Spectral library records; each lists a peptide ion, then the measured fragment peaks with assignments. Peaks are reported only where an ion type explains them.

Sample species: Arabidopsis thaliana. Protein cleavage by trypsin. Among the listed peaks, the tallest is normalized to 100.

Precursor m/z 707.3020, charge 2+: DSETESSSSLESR
173.127 (2) "int SL-CO"
175.071 (10) "a2"
175.118 (4) "y1"
185.055 (11) "b2-H2O"
199.070 (8) "int SE-H2O"
201.122 (3) "int SL"
203.065 (11) "b2"
203.102 (4) "int ET-CO"
213.086 (10) "int ET-H2O"
217.081 (3) "int SE"
231.098 (14) "int ET"
262.150 (14) "y2"
314.097 (23) "b3-H2O"
332.108 (10) "b3"
391.193 (6) "y3"
415.144 (16) "b4-H2O"
433.153 (9) "b4"
504.276 (4) "y4"
544.189 (3) "b5-H2O"
591.306 (14) "y5"
631.223 (3) "b6-H2O"
678.340 (25) "y6"
765.370 (44) "y7"
852.401 (100) "y8"
963.436 (7) "y9-H2O"
981.442 (55) "y9"
1082.489 (52) "y10"
1211.530 (4) "y11"
Reliability: 0.99

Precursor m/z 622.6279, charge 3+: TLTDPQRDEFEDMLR
158.092 (2) "y1-NH3"
175.118 (6) "y1"
187.143 (39) "a2"
215.138 (10) "b2"
419.246 (10) "y3"
497.246 (1) "int DPQR"
534.265 (4) "y4"
663.313 (3) "y5"
709.821 (7) "y11-NH3^2"
718.332 (100) "y11^2"
775.848 (8) "y12^2"
810.371 (4) "y6"
826.369 (53) "y13^2"
882.913 (3) "y14^2"
939.422 (2) "y7"
1054.448 (3) "y8"
Reliability: 0.99

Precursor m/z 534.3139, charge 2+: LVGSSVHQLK
147.112 (3) "y1"
185.164 (55) "a2"
213.161 (11) "b2"
260.194 (3) "y2"
266.124 (3) "int HQ"
371.227 (3) "y3-NH3"
388.253 (4) "y3"
428.238 (3) "y8^2"
477.773 (4) "y9^2"
525.311 (12) "y4"
624.386 (5) "y5"
798.454 (8) "y7"
855.463 (100) "y8"
954.529 (8) "y9"
Reliability: 0.99